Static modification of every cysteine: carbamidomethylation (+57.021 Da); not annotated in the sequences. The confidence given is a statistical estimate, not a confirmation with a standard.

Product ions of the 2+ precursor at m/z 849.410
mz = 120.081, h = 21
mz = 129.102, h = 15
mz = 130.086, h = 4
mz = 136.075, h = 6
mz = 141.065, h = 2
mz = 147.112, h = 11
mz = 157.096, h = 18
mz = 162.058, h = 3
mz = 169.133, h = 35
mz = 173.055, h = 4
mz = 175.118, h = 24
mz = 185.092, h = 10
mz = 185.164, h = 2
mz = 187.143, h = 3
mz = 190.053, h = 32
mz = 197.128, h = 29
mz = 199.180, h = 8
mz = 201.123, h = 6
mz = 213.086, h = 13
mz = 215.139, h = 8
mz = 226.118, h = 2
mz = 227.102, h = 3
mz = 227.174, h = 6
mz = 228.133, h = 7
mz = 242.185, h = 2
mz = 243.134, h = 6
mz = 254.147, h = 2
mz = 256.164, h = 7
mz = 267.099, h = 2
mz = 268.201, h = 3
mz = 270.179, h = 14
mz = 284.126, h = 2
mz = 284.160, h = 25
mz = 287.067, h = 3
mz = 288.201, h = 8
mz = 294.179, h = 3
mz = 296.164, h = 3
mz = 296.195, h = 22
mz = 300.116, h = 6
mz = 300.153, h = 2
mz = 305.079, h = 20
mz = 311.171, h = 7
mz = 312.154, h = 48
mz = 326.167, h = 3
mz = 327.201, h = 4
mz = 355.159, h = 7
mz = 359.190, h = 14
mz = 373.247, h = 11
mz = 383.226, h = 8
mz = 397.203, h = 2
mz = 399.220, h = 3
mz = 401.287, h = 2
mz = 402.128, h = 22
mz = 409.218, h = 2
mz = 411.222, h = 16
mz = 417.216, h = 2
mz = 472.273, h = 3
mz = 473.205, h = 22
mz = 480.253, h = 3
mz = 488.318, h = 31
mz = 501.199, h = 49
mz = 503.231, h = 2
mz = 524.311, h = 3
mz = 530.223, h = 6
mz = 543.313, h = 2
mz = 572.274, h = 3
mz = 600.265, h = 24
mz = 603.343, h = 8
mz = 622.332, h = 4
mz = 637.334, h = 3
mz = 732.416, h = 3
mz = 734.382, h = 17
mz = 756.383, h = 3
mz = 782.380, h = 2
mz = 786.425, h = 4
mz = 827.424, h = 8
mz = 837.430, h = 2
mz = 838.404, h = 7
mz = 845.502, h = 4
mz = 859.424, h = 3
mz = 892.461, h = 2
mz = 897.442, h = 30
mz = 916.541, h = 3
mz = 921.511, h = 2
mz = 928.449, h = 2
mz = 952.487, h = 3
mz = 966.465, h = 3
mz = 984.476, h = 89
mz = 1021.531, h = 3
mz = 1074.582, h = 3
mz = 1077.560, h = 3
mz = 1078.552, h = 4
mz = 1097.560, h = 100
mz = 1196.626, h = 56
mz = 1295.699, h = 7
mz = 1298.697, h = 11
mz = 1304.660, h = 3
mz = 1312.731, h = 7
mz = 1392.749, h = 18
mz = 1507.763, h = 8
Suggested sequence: [Carbamyl]-M[Oxidation]DPVVLSYMDSLLR - very strong, 99%
Modifications: carbamylation on the N-terminus and oxidation on M1 | Elemental formula: C73H120N18O24S2 | Calculated monoisotopic mass: 1696.8164 Da | Explained intensity: 44% | Species: Homo sapiens
Ions assigned: {"136.075": "imm. Y", "175.118": "y1", "288.201": "y2", "296.195": "int. PVV", "312.154": "int. DPV", "401.287": "y3", "411.222": "int. DPVV", "488.318": "y4", "603.343": "y5", "734.382": "y6", "897.442": "y7", "966.465": "y8-H2O", "984.476": "y8", "1097.560": "y9", "1196.626": "y10", "1295.699": "y11", "1392.749": "y12", "1507.763": "y13"}

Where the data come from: organism=Homo sapiens. Recorded for this sample: run type: fraction series; strain: HEK293; material: cells; dose: 1 mg peptide; fraction: 01. Enzyme: trypsin. Ion dissociation was performed by HCD.